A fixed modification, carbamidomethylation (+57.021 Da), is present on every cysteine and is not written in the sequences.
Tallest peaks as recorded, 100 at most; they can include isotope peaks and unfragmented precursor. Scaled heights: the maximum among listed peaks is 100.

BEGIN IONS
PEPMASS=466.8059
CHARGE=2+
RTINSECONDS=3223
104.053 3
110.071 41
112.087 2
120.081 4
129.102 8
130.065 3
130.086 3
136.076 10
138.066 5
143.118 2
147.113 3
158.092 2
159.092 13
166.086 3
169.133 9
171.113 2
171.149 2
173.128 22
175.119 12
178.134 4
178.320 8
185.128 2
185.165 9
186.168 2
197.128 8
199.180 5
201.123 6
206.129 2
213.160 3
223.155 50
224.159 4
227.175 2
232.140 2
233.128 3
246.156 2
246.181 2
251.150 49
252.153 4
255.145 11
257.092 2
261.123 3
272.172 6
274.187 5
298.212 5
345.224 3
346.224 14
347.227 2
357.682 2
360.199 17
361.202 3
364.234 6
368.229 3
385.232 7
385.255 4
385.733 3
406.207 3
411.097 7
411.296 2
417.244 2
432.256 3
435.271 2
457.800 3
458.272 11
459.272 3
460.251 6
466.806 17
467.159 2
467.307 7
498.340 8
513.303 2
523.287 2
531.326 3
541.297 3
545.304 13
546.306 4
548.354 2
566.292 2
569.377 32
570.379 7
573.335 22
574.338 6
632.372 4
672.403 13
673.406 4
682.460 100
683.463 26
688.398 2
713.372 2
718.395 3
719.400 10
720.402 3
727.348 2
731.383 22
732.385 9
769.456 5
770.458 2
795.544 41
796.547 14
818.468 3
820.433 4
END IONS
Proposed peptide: HLIAILPR
Confidence: secure
Could also be: none
Modifications: none; Calculated mass: 931.5967 Da; Precursor error: +0.6 ppm; Explained intensity: 57%; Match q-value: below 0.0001
Annotated peaks:
y1: 175.119
y2: 272.172
y3: 385.255
y4: 498.340
y5: 569.377
y6: 682.460
y7: 795.544
b2: 251.150
b3: 364.234
b4: 435.271
b5: 548.354
y1-NH3: 158.092
y2-NH3: 255.145
y3-NH3: 368.229
b3-H2O: 346.224
a2: 223.155
precursor-H2O^2: 457.800
precursor^2: 466.806
IA internal: 185.128
LI-CO internal: 199.180
LI internal: 227.175
LIA internal: 298.212
LIAI internal: 411.296
immonium H: 110.071
immonium R-NH3: 112.087
a2 iso1: 224.159
b2 iso1: 252.153
b3-H2O iso1: 347.227
precursor^2 iso1: 467.307
y5 iso1: 570.379
y6 iso1: 683.463
y7 iso1: 796.547
Further peaks fit a co-eluting peptide: YPVIGEVR, 2+, precursor 466.76. Ions: b2 261.123, y2 274.187, y4 460.251, y5 573.335, y6 672.403, y7 769.456

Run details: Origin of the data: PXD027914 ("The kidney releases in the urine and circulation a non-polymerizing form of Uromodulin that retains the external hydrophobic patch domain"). The sample: organism: Homo sapiens; method: Orbitrap Fusion Lumos, trypsin digest, EThcD. Proteolytic enzyme: trypsin. Which fragmentation method? HCD.